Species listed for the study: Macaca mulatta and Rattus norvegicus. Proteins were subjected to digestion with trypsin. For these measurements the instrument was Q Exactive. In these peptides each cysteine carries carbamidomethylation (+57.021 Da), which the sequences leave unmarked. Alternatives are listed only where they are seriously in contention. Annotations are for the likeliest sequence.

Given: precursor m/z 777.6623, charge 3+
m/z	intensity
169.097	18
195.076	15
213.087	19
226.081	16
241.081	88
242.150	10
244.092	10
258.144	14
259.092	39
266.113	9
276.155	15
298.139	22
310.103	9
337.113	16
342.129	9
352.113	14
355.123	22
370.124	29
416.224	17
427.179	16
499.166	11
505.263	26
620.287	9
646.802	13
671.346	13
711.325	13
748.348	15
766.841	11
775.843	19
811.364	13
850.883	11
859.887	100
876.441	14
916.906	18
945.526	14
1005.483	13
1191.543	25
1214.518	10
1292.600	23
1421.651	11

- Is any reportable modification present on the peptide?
  Yes (cyclisation to pyroglutamate on the N-terminus).

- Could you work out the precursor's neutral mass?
  2329.965 Da = 3 × (m/z − 1.00728).

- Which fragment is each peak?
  {"859.887": "y15++", "241.081": "b2+", "259.092": "int EE", "370.124": "b3+", "505.263": "y4+", "1191.543": "y10+", "1292.600": "y11+", "298.139": "int PAE", "775.843": "y13++", "213.087": "a2+", "916.906": "y16++", "169.097": "int PA", "427.179": "int PAEE", "226.081": "int EN-H2O", "748.348": "y6+", "276.155": "y2+", "876.441": "y7+", "258.144": "y2-H2O+", "352.113": "b3-H2O+", "646.802": "y11++", "1005.483": "y8+", "711.325": "y12++", "811.364": "y14++", "499.166": "b4+", "850.883": "y15-H2O++", "766.841": "y13-H2O++", "244.092": "int EN", "620.287": "y5+", "342.129": "a3+"}

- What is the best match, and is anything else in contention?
  [-17.0265]-QEEENPAEETGEEKQDTQEK (firm, 99%)

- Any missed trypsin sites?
  Yes, 1: after K14.